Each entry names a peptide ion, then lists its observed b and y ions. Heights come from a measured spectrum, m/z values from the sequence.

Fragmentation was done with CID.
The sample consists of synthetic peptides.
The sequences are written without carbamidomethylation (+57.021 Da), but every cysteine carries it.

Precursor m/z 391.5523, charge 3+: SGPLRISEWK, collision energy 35
514.798 ... 100 [y8++]; 543.309 ... 28 [y9++]; 145.061 ... 11 [b2];
333.192 ... 10 [y2]; 466.272 ... 7 [y7++]; 409.730 ... 6 [y6++];
420.732 ... 4 [b8++]; 549.267 ... 3 [y4]; 312.695 ... 3 [b6++];
256.153 ... 3 [b5++]; 662.351 ... 1 [y5]; 242.114 ... 1 [b3];
511.299 ... 1 [b5]; 462.235 ... 1 [y3]; 355.198 ... 1 [b4];
356.211 ... 1 [b7++]; 331.679 ... 1 [y5++]; 275.137 ... 1 [y4++];
513.772 ... 1 [b9++]; 624.383 ... 1 [b6]; 147.113 ... 1 [y1];
840.457 ... 1 [b8]; 711.415 ... 1 [b7]; 231.621 ... 1 [y3++];
167.100 ... 1 [y2++]

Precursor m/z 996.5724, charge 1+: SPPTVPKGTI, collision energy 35
515.319 ... 100 [y5]; 812.488 ... 22 [y8]; 865.478 ... 21 [b9];
482.261 ... 16 [b5]; 614.387 ... 7 [y6]; 909.540 ... 6 [y9];
764.430 ... 6 [b8]; 707.409 ... 5 [b7]; 715.435 ... 4 [y7];
418.266 ... 2 [y4]; 579.314 ... 1 [b6]; 383.193 ... 1 [b4]

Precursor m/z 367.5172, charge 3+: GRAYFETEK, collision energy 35
298.153 ... 100 [b5++]; 506.246 ... 67 [y4]; 377.203 ... 61 [y3];
448.230 ... 47 [b4]; 327.161 ... 28 [y5++]; 477.719 ... 23 [b8++];
595.299 ... 20 [b5]; 147.113 ... 15 [y1]; 444.211 ... 14 [y7++];
285.167 ... 14 [b3]; 253.626 ... 12 [y4++]; 224.619 ... 9 [b4++];
653.314 ... 9 [y5]; 522.261 ... 8 [y8++]; 413.198 ... 6 [b7++];
276.155 ... 5 [y2]; 362.674 ... 4 [b6++]; 189.105 ... 4 [y3++];
214.130 ... 3 [b2]; 724.341 ... 2 [b6]; 143.087 ... 1 [b3++];
816.377 ... 1 [y6]; 825.389 ... 1 [b7]

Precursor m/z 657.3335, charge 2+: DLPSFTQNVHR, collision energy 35
543.278 ... 100 [y9++]; 599.820 ... 14 [y10++]; 754.395 ... 7 [y6];
1085.549 ... 5 [y9]; 525.289 ... 3 [y4]; 901.464 ... 3 [y7];
988.496 ... 3 [y8]; 1139.548 ... 2 [b10]; 312.178 ... 2 [y2];
451.236 ... 2 [y7++]; 1002.489 ... 2 [b9]; 494.752 ... 1 [y8++];
411.246 ... 1 [y3]; 229.118 ... 1 [b2]; 560.271 ... 1 [b5];
903.421 ... 1 [b8]; 413.203 ... 1 [b4]; 789.378 ... 1 [b7];
326.171 ... 1 [b3]; 377.701 ... 1 [y6++]; 653.348 ... 1 [y5];
661.319 ... 1 [b6]; 570.278 ... 1 [b10++]; 327.178 ... 1 [y5++]

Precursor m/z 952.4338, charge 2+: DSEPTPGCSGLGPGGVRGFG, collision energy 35
786.883 ... 100 [y17++]; 687.833 ... 53 [y15++]; 1374.658 ... 38 [y15];
803.416 ... 27 [y9]; 914.918 ... 19 [b19++]; 746.394 ... 13 [y8];
1101.452 ... 12 [b11]; 851.404 ... 10 [y18++]; 1060.553 ... 7 [y12];
812.873 ... 6 [b17++]; 1158.473 ... 6 [b12]; 436.230 ... 5 [y4];
973.521 ... 5 [y11]; 894.920 ... 5 [y19++]; 530.209 ... 4 [b5];
916.500 ... 4 [y10]; 1468.637 ... 4 [b16]; 841.384 ... 3 [b18++];
844.314 ... 3 [b8]; 931.346 ... 3 [b9]; 1220.584 ... 2 [y13];
1277.606 ... 2 [y14]; 592.320 ... 2 [y6]; 1572.759 ... 2 [y17];
1312.547 ... 1 [b14]; 535.299 ... 1 [y5]; 1475.706 ... 1 [y16];
332.109 ... 1 [b3]; 649.342 ... 1 [y7]; 988.368 ... 1 [b10];
738.357 ... 1 [y16++]; 1369.569 ... 1 [b15]; 684.284 ... 1 [b7];
1624.738 ... 1 [b17]; 639.306 ... 1 [y14++]; 1255.526 ... 1 [b13];
429.162 ... 1 [b4]; 627.262 ... 1 [b6]; 280.129 ... 1 [y3];
1701.801 ... 1 [y18]; 487.264 ... 1 [y11++]; 1681.760 ... 1 [b18]

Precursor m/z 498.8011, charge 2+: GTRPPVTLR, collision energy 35
682.425 ... 100 [y6]; 315.178 ... 33 [b3]; 822.483 ... 24 [b8];
341.716 ... 22 [y6++]; 175.119 ... 19 [y1]; 411.745 ... 14 [b8++];
709.399 ... 11 [b7]; 608.352 ... 10 [b6]; 585.372 ... 10 [y5];
470.290 ... 7 [y8++]; 419.767 ... 7 [y7++]; 389.251 ... 5 [y3];
488.319 ... 5 [y4]; 288.203 ... 4 [y2]; 293.190 ... 3 [y5++];
412.230 ... 3 [b4]; 159.076 ... 2 [b2]; 255.145 ... 2 [b5++];
355.203 ... 2 [b7++]; 509.283 ... 1 [b5]; 304.679 ... 1 [b6++];
838.526 ... 1 [y7]; 939.573 ... 1 [y8]

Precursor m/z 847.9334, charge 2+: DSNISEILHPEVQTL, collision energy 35
782.386 ... 100 [b14++]; 1009.495 ... 56 [b9]; 686.372 ... 45 [y6];
790.420 ... 38 [y14++]; 823.431 ... 37 [y7]; 1334.659 ... 27 [b12];
1265.674 ... 24 [y11]; 872.436 ... 20 [b8]; 1462.717 ... 19 [b13];
936.515 ... 17 [y8]; 759.352 ... 16 [b7]; 1049.599 ... 15 [y9];
1235.590 ... 12 [b11]; 746.904 ... 9 [y13++]; 689.882 ... 9 [y12++];
1178.642 ... 7 [y10]; 430.193 ... 7 [b4]; 646.268 ... 6 [b6];
553.777 ... 5 [b10++]; 361.208 ... 5 [y3]; 633.340 ... 5 [y11++];
589.319 ... 5 [y5]; 317.109 ... 3 [b3]; 517.225 ... 3 [b5];
618.299 ... 3 [b11++]; 1378.758 ... 2 [y12]; 589.824 ... 2 [y10++];
460.277 ... 2 [y4]; 412.219 ... 2 [y7++]; 1106.548 ... 1 [b10];
525.303 ... 1 [y9++]; 505.251 ... 1 [b9++]; 1563.765 ... 1 [b14];
1492.801 ... 1 [y13]

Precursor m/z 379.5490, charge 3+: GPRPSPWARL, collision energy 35
321.690 ... 100 [y5++]; 359.240 ... 72 [y3]; 495.267 ... 53 [b5];
296.664 ... 48 [b6++]; 545.319 ... 46 [y4]; 389.703 ... 39 [b7++];
248.137 ... 9 [b5++]; 288.203 ... 9 [y2]; 503.272 ... 7 [b9++];
425.222 ... 5 [b8++]; 642.372 ... 5 [y5]; 311.183 ... 5 [b3];
408.235 ... 3 [b4]; 132.102 ... 2 [y1]; 491.783 ... 2 [y8++];
413.732 ... 2 [y7++]; 204.621 ... 1 [b4++]; 365.206 ... 1 [y6++];
592.320 ... 1 [b6]; 155.081 ... 1 [b2]; 540.309 ... 1 [y9++];
180.124 ... 1 [y3++]; 156.095 ... 1 [b3++]; 778.399 ... 1 [b7];
729.404 ... 1 [y6]; 273.163 ... 1 [y4++]; 826.457 ... 1 [y7];
849.437 ... 1 [b8]